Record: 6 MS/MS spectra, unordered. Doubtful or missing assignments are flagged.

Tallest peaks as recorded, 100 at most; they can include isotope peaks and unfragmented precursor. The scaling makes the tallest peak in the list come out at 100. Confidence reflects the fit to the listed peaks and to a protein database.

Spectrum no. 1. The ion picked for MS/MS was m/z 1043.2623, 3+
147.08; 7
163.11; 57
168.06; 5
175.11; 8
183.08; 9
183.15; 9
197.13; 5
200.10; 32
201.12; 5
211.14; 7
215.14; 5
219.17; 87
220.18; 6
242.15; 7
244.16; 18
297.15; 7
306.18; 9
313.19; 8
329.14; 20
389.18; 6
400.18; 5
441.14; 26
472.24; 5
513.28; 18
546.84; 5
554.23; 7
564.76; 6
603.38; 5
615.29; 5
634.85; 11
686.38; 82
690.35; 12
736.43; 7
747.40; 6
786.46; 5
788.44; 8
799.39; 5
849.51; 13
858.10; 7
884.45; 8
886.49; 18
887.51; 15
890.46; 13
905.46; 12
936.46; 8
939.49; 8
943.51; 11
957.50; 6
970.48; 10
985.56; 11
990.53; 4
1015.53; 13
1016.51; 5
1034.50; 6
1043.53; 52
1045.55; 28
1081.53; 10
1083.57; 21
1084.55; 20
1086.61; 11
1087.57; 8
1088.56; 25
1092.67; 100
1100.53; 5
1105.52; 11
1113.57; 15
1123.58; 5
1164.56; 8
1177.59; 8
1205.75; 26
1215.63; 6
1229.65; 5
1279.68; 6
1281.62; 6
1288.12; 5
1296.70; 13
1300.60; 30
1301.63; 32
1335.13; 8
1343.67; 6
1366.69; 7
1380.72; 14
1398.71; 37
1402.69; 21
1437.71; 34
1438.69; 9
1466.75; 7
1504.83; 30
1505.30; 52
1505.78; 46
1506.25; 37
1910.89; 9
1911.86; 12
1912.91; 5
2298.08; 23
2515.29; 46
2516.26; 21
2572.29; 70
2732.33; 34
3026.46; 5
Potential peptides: unidentified

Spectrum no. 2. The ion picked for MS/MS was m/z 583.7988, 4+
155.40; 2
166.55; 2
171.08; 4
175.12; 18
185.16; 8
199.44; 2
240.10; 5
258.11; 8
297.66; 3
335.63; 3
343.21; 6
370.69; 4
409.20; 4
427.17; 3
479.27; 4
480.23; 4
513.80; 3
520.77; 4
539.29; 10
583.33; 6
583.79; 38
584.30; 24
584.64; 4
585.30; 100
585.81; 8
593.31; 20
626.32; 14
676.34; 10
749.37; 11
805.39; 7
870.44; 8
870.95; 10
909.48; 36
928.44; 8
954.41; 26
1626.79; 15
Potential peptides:
- RDHALLEEQSK(+14.02)QQSNEHLR: 0.20
- RDHALLEEQSKQQSNE(+14.02)HLR: 0.10
- RDHALLEE(+14.02)QSKQQSNEHLR: 0.05
- something unlisted: 0.65
These differ only in where the modification sits.
Ions assigned, assuming the first: 175.12 -> y1, 409.20 -> b3, 480.23 -> b4, 593.31 -> b5, 676.34 -> y11-NH3++, 749.37 -> y12++, 805.39 -> y13-NH3++, 870.44 -> y14++, 1626.79 -> y13

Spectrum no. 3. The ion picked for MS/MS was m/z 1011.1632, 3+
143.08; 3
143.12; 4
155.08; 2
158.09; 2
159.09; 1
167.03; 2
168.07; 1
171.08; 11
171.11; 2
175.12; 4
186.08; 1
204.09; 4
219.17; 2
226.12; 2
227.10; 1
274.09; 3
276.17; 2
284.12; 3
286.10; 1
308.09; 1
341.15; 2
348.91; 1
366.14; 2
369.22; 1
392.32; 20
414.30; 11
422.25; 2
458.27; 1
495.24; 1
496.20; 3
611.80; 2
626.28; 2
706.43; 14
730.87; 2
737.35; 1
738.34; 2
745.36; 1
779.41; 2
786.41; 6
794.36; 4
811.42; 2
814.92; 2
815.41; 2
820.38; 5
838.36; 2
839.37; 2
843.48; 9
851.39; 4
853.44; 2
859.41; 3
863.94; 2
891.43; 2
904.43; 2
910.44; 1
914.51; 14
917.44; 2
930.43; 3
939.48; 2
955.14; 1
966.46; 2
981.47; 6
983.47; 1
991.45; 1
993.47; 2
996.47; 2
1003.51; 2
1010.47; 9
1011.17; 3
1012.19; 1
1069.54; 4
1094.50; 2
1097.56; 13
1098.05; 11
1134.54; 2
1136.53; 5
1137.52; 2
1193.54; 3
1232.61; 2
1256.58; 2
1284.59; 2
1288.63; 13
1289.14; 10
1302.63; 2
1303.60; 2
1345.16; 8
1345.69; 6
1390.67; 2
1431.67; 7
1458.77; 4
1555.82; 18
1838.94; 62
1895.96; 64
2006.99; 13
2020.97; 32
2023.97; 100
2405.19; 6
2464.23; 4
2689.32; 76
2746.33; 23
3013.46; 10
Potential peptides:
- GLDGP(+15.99)P(+15.99)GPDGLQGPP(+15.99)GP(+15.99)P(+15.99)GTSSVAHGFLITR: 0.65
- something unlisted: 0.35
Ions assigned: 143.08 -> internal-GP(+15.99)-CO, 143.12 -> a2, 155.08 -> internal-GP, 158.09 -> y1-NH3, 171.08 -> internal-GP(+15.99), 171.11 -> b2, 175.12 -> y1, 227.10 -> internal-P(+15.99)P(+15.99), 276.17 -> y2, 284.12 -> internal-GP(+15.99)P(+15.99), 341.15 -> internal-GP(+15.99)P(+15.99)G, 422.25 -> y7++, 496.20 -> internal-P(+15.99)P(+15.99)GPD, 626.28 -> b7, 706.43 -> y6, 786.41 -> y15++, 814.92 -> y16++, 838.36 -> b9, 843.48 -> y7, 914.51 -> y8, 939.48 -> y19-H2O++, 1003.51 -> y20-H2O++, 1097.56 -> y22++, 1136.53 -> b12, 1193.54 -> b13, 1256.58 -> b27-H2O++, 1288.63 -> y26++, 1345.16 -> y27++, 1458.77 -> y14, 1838.94 -> y18, 1895.96 -> y19, 2006.99 -> y20-NH3, 2689.32 -> y27, 2746.33 -> y28

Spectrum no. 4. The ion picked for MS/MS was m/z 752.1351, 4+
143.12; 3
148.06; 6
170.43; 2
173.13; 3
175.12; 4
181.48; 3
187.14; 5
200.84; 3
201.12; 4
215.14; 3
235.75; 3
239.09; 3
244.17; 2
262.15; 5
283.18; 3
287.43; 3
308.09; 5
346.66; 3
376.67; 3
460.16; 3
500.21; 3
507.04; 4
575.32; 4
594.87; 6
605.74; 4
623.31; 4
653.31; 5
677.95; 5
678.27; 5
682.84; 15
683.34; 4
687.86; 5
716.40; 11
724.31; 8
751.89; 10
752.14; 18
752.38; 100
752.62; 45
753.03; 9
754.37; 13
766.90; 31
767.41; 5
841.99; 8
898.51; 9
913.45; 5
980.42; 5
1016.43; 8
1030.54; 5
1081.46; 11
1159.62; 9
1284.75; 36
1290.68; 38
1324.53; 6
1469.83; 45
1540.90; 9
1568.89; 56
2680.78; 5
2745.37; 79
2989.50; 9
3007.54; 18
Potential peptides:
- TLLIK(+14.02)TVETRDGQVINETSQHHDDLE: 0.20
- TLLIKTVE(+14.02)TRDGQVINETSQHHDDLE: 0.05
- TLLIKTVETRD(+14.02)GQVINETSQHHDDLE: 0.05
- something unlisted: 0.70
These differ only in where the modification sits.
Ions assigned, assuming the first: 148.06 -> y1, 173.13 -> internal-TV-CO, 187.14 -> a2, 201.12 -> internal-TV, 215.14 -> b2, 244.17 -> internal-K(+14.02)T, 898.51 -> b16++, 1284.75 -> b11, 1324.53 -> y11, 1469.83 -> b13, 1540.90 -> a14, 1568.89 -> b14, 2745.37 -> b24

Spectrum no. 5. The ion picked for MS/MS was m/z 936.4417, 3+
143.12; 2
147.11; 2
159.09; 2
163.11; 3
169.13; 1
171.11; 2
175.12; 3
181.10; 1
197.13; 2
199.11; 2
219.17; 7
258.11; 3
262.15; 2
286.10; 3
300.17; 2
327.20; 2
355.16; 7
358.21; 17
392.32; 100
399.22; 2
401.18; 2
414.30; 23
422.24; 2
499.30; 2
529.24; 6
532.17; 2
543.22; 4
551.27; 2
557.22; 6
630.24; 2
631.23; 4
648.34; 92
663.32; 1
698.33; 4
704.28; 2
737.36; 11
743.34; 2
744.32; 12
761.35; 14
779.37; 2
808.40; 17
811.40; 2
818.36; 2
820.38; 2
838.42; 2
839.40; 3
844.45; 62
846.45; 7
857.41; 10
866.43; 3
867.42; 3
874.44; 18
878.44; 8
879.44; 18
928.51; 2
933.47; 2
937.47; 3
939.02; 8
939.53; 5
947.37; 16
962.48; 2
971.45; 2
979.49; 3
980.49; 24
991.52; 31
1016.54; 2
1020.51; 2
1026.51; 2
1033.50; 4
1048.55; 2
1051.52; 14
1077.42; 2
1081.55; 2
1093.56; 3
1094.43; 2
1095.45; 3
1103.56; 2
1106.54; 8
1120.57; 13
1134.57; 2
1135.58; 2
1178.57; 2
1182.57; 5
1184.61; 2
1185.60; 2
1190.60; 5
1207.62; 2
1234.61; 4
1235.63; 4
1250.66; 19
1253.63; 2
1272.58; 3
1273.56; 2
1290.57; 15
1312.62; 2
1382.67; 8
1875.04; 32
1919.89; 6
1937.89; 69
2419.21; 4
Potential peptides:
- EKLC(+71.04)YVALDFENEMATAASSSSLEK: 0.65
- something unlisted: 0.35
Ions assigned: 147.11 -> y1, 737.36 -> y7, 808.40 -> y8, 878.44 -> b7, 879.44 -> y9, 962.48 -> y10-H2O, 980.49 -> y10, 991.52 -> b8, 1033.50 -> y11-H2O, 1051.52 -> y11, 1106.54 -> b9, 1182.57 -> y12, 1235.63 -> b10-H2O, 1253.63 -> b10, 1382.67 -> b11

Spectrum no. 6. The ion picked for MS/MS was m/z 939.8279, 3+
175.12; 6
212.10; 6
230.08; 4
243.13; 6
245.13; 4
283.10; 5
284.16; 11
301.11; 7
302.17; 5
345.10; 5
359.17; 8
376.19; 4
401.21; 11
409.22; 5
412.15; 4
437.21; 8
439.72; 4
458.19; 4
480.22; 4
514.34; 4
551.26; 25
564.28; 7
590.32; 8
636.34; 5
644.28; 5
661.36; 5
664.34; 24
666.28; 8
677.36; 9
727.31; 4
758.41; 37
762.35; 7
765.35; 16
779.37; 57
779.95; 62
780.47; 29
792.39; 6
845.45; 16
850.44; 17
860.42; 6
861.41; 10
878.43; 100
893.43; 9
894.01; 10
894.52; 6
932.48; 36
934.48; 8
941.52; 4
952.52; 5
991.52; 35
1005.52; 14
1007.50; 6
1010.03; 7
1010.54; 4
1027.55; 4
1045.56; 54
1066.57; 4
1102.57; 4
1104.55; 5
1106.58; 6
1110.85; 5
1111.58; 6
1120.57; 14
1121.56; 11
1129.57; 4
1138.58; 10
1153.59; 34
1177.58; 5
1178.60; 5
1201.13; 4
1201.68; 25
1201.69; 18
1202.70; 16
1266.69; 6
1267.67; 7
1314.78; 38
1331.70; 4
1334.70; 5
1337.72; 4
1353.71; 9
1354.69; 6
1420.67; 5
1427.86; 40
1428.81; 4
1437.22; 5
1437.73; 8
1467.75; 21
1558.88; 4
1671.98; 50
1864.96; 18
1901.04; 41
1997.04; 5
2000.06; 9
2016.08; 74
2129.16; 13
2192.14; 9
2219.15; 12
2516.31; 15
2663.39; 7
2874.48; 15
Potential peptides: unknown

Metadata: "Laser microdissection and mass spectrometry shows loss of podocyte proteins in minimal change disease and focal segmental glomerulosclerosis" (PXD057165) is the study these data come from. The sample originates from Homo sapiens. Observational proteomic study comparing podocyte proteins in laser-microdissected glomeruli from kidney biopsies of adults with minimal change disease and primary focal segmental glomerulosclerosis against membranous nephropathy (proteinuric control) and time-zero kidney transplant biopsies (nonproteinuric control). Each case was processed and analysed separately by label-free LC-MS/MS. Proteolytic enzyme: trypsin. Tandem mass spectra were obtained on Q Exactive.